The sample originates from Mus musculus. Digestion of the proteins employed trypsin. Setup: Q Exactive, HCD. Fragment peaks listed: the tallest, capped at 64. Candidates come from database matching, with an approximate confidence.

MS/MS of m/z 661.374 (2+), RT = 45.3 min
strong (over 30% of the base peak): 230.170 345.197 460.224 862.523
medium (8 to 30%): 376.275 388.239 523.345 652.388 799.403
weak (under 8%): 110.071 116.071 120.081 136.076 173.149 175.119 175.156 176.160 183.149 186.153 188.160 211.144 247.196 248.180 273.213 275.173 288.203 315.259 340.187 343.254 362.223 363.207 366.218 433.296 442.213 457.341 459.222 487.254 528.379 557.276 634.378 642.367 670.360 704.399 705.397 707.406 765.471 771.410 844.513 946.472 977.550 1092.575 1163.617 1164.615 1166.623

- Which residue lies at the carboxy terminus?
  Lysine [K].

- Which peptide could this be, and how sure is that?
  (+229.16)-DDPLEFK(+229.16)
Confidence in the match: 99%

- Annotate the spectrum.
  460.224 (b_2), 230.170 (tag ion), 862.523 (y_5), 345.197 (b_1), 523.345 (y_2), 376.275 (y_1), 652.388 (y_3), 799.403 (b_5), 670.360 (b_4), 634.378 (y_3-18), 642.367 (a_4), 340.187 (int PLE), 977.550 (y_6), 183.149 (int PL-28), 557.276 (b_3), 946.472 (b_6), 211.144 (int PL), 442.213 (b_2-18), 120.081 (F immonium), 765.471 (y_4), 771.410 (a_5), 844.513 (y_5-18), 487.254 (int PLEF)

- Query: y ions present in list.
  y1, y2, y3, y4, y5 and y6.

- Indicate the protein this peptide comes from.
  Integrin alpha-V (Itgav, P43406), residues 113 to 119.

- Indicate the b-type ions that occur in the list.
  b1, b2, b3, b4, b5 and b6.